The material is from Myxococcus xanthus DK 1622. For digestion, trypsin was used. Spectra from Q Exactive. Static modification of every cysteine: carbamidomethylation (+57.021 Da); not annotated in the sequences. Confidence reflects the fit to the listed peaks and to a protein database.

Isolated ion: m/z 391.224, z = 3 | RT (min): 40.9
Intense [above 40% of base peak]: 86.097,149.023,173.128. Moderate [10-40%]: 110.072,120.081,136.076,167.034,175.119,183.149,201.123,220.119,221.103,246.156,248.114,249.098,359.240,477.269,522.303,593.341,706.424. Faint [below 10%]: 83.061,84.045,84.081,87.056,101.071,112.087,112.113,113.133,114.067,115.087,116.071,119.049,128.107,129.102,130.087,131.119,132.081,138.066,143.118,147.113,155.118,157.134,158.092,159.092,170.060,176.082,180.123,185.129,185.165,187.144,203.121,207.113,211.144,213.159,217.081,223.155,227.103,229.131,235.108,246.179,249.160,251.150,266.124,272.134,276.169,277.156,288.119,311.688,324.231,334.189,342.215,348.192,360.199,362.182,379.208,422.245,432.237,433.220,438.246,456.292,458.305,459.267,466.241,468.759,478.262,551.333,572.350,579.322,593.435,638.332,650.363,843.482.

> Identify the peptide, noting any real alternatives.
#1 SLQHLAYLAR (99%)

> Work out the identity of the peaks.
175.119 y1, 246.156 y2, 359.240 y3, 180.123 y3 2+, 522.303 y4, 593.341 y5, 706.424 y6, 843.482 y7, 422.245 y7 2+, 201.123 b2, 466.241 b4, 579.322 b5, 650.363 b6, 158.092 y1-NH3, 229.131 y2-NH3, 342.215 y3-NH3, 173.128 a2, 438.246 a4, 551.333 a5, 157.134 internal LA-CO, 185.129 internal LA, 207.113 internal AY-CO, 223.155 internal HL-CO, 235.108 internal AY, 249.160 internal YL-CO, 251.150 internal HL, 266.124 internal QH, 277.156 internal YL, 348.192 internal LAY, 379.208 internal LQH, 84.045 imm. Q-NH3, 86.097 imm. L/I, 101.071 imm. Q, 110.072 imm. H, 112.087 imm. R-NH3, 136.076 imm. Y

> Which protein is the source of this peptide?
Alpha-2-macroglobulin (MXAN_2417, Q1D9N6), residues 1416 to 1425.

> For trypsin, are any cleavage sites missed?
Count: 0.

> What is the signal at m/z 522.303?
Ion y4 is the peak at m/z 522.303: the last 4 residues (YLAR), charge 1+.

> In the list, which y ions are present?
y1, y2, y3, y4, y5, y6 and y7.